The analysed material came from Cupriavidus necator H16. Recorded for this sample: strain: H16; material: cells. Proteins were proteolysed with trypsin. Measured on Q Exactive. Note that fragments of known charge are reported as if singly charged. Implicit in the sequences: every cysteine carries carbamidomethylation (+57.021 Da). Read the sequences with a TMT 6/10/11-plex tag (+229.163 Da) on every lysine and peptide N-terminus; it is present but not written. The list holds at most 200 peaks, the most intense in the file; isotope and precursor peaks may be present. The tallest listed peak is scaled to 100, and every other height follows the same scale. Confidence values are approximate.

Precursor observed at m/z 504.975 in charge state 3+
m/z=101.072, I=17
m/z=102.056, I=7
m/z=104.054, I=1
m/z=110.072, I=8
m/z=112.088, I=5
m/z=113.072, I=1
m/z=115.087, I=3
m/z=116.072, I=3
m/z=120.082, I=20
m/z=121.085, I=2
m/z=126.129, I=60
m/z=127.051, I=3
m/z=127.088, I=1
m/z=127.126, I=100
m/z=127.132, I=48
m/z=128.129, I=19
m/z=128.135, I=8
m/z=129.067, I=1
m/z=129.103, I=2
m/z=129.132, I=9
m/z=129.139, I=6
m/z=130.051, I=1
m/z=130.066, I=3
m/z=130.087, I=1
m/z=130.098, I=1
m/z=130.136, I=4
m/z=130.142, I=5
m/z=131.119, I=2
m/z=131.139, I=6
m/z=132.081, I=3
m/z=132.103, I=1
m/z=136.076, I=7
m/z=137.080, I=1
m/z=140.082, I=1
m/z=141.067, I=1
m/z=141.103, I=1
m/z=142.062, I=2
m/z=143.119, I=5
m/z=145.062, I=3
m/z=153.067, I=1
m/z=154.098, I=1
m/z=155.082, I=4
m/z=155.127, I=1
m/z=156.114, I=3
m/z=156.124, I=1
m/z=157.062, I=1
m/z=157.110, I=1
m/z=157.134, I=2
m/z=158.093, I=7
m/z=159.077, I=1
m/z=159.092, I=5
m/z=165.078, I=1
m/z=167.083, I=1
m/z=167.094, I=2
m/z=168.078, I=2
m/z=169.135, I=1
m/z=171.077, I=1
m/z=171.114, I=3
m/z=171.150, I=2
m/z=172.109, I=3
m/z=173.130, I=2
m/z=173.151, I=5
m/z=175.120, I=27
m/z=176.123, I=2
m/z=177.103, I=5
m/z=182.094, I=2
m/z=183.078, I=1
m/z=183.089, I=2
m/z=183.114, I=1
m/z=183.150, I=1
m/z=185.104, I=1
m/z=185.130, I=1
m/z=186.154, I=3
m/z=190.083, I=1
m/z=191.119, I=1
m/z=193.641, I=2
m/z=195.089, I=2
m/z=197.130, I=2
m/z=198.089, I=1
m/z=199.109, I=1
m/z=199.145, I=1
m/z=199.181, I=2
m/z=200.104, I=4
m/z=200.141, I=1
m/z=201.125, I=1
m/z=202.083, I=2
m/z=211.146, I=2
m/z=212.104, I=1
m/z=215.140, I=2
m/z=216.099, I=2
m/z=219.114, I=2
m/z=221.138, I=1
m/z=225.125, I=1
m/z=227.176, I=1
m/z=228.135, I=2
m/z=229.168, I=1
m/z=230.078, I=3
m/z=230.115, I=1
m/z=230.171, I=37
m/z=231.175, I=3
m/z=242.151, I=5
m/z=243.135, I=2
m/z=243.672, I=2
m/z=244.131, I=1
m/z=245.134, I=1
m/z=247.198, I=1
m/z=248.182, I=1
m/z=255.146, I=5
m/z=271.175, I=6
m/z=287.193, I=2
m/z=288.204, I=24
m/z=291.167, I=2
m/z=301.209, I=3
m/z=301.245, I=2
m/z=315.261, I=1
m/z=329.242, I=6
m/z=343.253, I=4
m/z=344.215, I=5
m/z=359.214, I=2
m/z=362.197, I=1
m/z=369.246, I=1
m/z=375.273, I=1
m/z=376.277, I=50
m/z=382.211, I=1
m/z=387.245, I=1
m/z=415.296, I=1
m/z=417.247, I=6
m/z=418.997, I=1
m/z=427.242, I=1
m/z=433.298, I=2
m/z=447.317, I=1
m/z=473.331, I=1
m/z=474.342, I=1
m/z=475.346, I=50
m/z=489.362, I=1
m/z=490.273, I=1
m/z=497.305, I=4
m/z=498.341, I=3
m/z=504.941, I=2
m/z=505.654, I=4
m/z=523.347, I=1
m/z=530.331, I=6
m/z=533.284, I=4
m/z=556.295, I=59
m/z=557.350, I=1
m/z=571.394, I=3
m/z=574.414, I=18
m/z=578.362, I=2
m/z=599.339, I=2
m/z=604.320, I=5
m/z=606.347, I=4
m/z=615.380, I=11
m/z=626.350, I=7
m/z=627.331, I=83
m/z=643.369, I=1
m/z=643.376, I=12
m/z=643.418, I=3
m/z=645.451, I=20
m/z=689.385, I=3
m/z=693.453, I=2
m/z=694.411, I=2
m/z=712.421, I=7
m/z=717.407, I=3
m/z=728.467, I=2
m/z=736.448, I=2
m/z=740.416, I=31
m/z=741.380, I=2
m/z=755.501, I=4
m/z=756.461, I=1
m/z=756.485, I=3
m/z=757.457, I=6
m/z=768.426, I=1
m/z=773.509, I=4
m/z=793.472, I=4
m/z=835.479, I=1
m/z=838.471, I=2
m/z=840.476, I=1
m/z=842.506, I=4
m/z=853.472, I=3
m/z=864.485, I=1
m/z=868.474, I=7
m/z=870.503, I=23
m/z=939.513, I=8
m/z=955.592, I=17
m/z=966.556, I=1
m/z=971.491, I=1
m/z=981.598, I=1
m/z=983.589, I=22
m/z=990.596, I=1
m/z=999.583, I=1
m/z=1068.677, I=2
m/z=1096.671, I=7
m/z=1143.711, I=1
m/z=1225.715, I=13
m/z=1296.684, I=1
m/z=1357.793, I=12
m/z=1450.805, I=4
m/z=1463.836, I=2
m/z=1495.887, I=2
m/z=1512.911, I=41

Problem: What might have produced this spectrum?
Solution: GGPDALQAVVK
Match probability: 99%
Lower-ranked matches: none found

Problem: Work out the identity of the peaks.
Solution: tag reporter at 127.126 | b5 at 627.331 | tag reporter at 126.129 | b4 at 556.295 | y2 at 475.346 | y1 at 376.277 | tag reporter at 127.132 | precursor at 1512.911 | tag ion at 230.171 | b6 at 740.416 | y4 at 645.451 | tag reporter at 128.129 | y3 at 574.414 | imm(Q) at 101.072 | tag reporter at 129.132 | tag reporter at 128.135 | b8 at 939.513 | b7 at 868.474 | a6 at 712.421 | tag reporter at 131.139 | tag reporter at 129.139 | tag reporter at 130.142 | b2 at 344.215 | tag reporter at 130.136 | y5 at 773.509 | y5-NH3 at 756.485 | tag ion isotope at 231.175 | b1 at 287.193 | a5 at 599.339 | a7 at 840.476

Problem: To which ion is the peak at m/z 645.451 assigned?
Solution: The identity of the m/z 645.451 peak is y4: the last 4 residues (AVVK), charge 1+.

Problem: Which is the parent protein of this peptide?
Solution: Probable extra-cytoplasmic solute receptor (H16_A0563, Q0KE59), residues 202 to 212.